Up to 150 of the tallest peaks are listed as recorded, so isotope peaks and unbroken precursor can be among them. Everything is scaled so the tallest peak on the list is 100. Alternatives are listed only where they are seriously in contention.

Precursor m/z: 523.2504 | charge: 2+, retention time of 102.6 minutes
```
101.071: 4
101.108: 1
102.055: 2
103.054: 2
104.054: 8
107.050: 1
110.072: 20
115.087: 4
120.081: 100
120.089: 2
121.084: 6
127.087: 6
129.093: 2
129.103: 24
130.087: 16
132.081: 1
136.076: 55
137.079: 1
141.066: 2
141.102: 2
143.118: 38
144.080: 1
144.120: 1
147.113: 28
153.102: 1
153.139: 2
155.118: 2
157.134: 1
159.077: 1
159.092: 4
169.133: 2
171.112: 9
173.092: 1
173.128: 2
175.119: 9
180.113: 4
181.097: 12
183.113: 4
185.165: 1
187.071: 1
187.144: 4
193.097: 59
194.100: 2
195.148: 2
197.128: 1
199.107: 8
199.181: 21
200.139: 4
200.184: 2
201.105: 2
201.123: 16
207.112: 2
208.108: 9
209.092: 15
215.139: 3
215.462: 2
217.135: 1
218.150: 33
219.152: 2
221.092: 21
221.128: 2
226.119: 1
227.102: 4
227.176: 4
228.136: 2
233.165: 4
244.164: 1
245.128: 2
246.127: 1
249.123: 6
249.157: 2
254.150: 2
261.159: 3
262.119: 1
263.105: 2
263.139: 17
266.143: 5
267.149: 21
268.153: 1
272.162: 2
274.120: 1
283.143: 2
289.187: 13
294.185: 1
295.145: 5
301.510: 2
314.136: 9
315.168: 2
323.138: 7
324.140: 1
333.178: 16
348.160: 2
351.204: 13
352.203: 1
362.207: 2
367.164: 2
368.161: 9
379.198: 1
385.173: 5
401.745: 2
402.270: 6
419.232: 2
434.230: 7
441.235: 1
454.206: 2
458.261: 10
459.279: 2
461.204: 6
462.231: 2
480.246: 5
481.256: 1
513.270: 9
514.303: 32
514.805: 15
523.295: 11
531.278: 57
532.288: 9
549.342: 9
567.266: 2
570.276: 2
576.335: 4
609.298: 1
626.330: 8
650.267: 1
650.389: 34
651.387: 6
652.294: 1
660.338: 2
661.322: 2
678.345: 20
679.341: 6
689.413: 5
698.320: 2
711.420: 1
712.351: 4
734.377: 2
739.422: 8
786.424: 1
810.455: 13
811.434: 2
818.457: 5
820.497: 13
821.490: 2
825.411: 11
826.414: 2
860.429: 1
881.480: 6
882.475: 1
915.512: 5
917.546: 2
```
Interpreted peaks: 147.113 -> y1+, 218.150 -> y2+, 333.178 -> y3+, 434.230 -> y4+, 531.278 -> y5+, 266.143 -> y5++, 678.345 -> y6+, 825.411 -> y7+, 221.092 -> b2+, 368.161 -> b3+, 129.103 -> y1-H2O+, 130.087 -> y1-NH3+, 200.139 -> y2-H2O+, 201.123 -> y2-NH3+, 315.168 -> y3-H2O+, 513.270 -> y5-H2O+, 660.338 -> y6-H2O+, 661.322 -> y6-NH3+, 193.097 -> a2+, 159.077 -> N[Deamidated]A-CO internal, 171.112 -> PT-CO internal, 181.097 -> PT-H2O internal, 187.071 -> N[Deamidated]A internal, 199.107 -> PT internal, 217.135 -> FP-CO internal, 245.128 -> FP internal, 267.149 -> FF-CO internal, 295.145 -> FF internal, 314.136 -> PTN[Deamidated] internal, 385.173 -> PTN[Deamidated]A internal, 461.204 -> FPTN[Deamidated] internal, 101.108 -> Imm-K, 120.081 -> Imm-F, 136.076 -> Imm-Y, 121.084 -> Imm-F iso1, 137.079 -> Imm-Y iso1, 194.100 -> a2+ iso1, 219.152 -> y2+ iso1, 268.153 -> FF-CO internal iso1, 826.414 -> y7+ iso1
Top hit: GYFFPTN[Deamidated]AK (prob. 0.99)
Modifications: deamidation on N7 | Theoretical neutral mass: 1044.4916 Da | Precursor mass error: -5.2 ppm | Cleavages seen: 7 of 8 | Source protein: 7-dehydrocholesterol reductase (DHCR7, A0A8V0ZGK4) | Species: Gallus gallus | Precursor neutral mass: 1044.486 Da | Residues the ladder does not order: G1-Y2

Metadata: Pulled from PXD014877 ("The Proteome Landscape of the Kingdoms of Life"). Sample conditions: organism: Gallus gallus; fraction: high-pH fraction 7. The digest was prepared with trypsin. MS/MS on Q Exactive, fragmentation by HCD.